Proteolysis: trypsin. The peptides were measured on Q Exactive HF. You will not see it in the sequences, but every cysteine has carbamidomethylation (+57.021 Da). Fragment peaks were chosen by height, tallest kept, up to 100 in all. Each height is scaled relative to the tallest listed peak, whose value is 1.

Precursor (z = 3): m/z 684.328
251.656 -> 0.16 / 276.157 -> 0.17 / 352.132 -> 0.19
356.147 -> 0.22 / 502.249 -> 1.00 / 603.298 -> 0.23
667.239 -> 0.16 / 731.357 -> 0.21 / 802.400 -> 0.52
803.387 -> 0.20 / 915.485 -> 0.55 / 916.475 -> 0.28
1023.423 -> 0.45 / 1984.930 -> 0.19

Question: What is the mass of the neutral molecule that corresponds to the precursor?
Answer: That works out to 2049.962 Da: (m/z − 1.00728) × 3.

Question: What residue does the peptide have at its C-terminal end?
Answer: Lysine (K)

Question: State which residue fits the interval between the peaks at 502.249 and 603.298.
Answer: gap=101.049; residue=threonine (T); residue mass=101.048

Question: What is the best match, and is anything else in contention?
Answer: {"M(ox)GFAEDVEQILAQTPEEK": 0.99}

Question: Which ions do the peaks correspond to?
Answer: 276.157: y2 | 352.132: b3 | 356.147: PEE internal | 502.249: y4 | 603.298: y5 | 667.239: b6 | 731.357: y6 | 802.400: y7 | 915.485: y8 | 1023.423: b9

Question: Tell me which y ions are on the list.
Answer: y2, y4, y5, y6, y7 and y8.

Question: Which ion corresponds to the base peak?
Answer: At m/z 502.249: y4, corresponding to the last 4 residues (PEEK), charge 1+.

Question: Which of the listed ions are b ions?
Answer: b3, b6 and b9.